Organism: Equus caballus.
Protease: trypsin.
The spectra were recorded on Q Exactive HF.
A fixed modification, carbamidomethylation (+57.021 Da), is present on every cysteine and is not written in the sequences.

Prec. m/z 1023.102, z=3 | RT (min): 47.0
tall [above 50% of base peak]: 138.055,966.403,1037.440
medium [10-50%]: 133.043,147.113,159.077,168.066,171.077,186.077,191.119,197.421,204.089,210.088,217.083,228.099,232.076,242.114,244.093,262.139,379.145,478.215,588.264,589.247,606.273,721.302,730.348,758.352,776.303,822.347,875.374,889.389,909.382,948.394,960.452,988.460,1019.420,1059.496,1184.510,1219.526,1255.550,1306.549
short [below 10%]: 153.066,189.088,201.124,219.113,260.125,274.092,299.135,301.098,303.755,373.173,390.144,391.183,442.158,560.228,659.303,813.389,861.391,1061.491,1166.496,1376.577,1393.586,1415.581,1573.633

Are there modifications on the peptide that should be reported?
No.

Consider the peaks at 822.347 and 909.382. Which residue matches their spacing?
The interval measures 87.035 and matches serine (S), residue mass 87.032.

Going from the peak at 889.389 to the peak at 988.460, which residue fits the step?
That is a gap of 99.071, so it matches valine (V) (residue mass 99.068).

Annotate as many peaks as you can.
{"C(cam) immonium": 133.04, "y1": 147.11, "TG internal": 159.08, "ST-H2O internal": 171.08, "ST internal": 189.09, "AF-CO internal": 191.12, "b2": 201.12, "SE internal": 217.08, "AF internal": 219.11, "AC internal": 232.08, "TGT-H2O internal": 242.11, "DQ internal": 244.09, "TGT internal": 260.13, "y2": 262.14, "y3-H2O": 373.17, "CAF internal": 379.15, "GTCA internal": 390.14, "y3": 391.18, "y4": 478.22, "y5-H2O": 588.26, "y5-NH3": 589.25, "y5": 606.27, "y6": 721.30, "b7": 758.35, "y7": 822.35, "a8": 861.39, "b8": 889.39, "y8": 909.38, "y9-H2O": 948.39, "y9": 966.40, "b9": 988.46, "y10-H2O": 1019.42, "y10": 1037.44, "b10": 1059.50, "y11-H2O": 1166.50, "y11": 1184.51, "b11": 1219.53, "y12": 1255.55, "b12": 1306.55, "b13": 1393.59, "y13": 1415.58, "y15": 1573.63}

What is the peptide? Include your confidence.
LSESGFHMVACSSTGTCAFAGSTDQSEDK
Reliability: almost certain, 99%

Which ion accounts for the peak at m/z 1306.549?
The ion b12 gives the peak at m/z 1306.549; it corresponds to the first 12 residues (LSESGFHMVACS), charge 1+.

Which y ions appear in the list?
y1, y2, y3, y4, y5, y6, y7, y8, y9, y10, y11, y12, y13 and y15.

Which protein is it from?
Potassium channel tetramerization domain containing 12 (KCTD12, A0A5F5PZS2), residues 285 to 313.

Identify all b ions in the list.
b2, b7, b8, b9, b10, b11, b12 and b13.